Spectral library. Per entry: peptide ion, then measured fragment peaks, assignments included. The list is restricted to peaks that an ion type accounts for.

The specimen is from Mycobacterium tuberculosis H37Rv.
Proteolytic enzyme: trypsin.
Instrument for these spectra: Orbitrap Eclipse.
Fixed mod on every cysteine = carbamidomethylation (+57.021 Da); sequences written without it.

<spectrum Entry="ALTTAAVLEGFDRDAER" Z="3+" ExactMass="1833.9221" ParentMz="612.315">
<peak_mz>120.081 157.133 175.119 185.128 244.129 268.166 286.176 323.667 375.199 483.227 547.750 604.291 653.824 689.344 715.859 724.863 775.386 816.905 825.910 830.907 948.419</peak_mz>
<int>51 462 138 141 45 53 60 62 163 162 78 193 205 489 69 716 564 80 999 78 68</int>
<ann>"imm(F)" "a2+" "y1+" "b2+" "internal TAA" "b3-H2O+" "b3+" "y5++" "y3+" "y8++" "y9++" "y10++" "y11++" "y12++" "y13-H2O++" "y13++" "y14++" "y15-H2O++" "y15++" "b16++" "y8-NH3+"</ann>
</spectrum>
Estimated probability: 0.99

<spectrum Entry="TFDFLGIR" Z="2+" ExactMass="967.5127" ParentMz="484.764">
<peak_mz>120.081 143.118 158.094 171.113 175.119 221.129 235.108 249.123 263.103 271.177 328.199 345.225 346.142 364.152 433.209 458.309 605.378 702.396 703.376 720.404 867.473</peak_mz>
<int>207 35 32 24 148 910 54 95 75 16 47 158 23 98 32 159 407 26 38 999 97</int>
<ann>"imm(F)" "internal LG-CO" "y1-NH3+" "internal LG" "y1+" "a2+" "internal FD-CO" "b2+" "internal FD" "y2-NH3+" "y3-NH3+" "y3+" "b3-H2O+" "b3+" "internal DFLG" "y4+" "y5+" "y6-H2O+" "y6-NH3+" "y6+" "y7+"</ann>
</spectrum>
Estimated probability: 0.99

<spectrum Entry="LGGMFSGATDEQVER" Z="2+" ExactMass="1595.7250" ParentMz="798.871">
<peak_mz>120.081 171.113 175.119 228.135 235.107 246.091 258.109 292.128 304.163 331.181 359.176 393.160 403.232 478.250 506.242 531.290 610.779 619.789 660.334 703.323 775.363 876.408 947.445 986.463 1004.466 1073.487 1074.490 1091.498 1220.555 1238.567 1483.648</peak_mz>
<int>106 69 125 427 20 74 24 22 57 96 87 64 53 89 30 84 35 36 197 22 148 302 206 22 731 59 66 999 60 539 26</int>
<ann>"imm(F)" "b2+" "y1+" "b3+" "internal FS" "internal GGM" "internal EQ" "internal FSG" "y2+" "a4+" "b4+" "internal GGMF" "y3+" "a5+" "b5+" "y4+" "y11-H2O++" "y11++" "y5+" "b8-H2O+" "y6+" "y7+" "y8+" "y9-H2O+" "y9+" "y10-H2O+" "y10-H2O+ 13C" "y10+" "y11-H2O+" "y11+" "y14+"</ann>
</spectrum>
Estimated probability: 0.99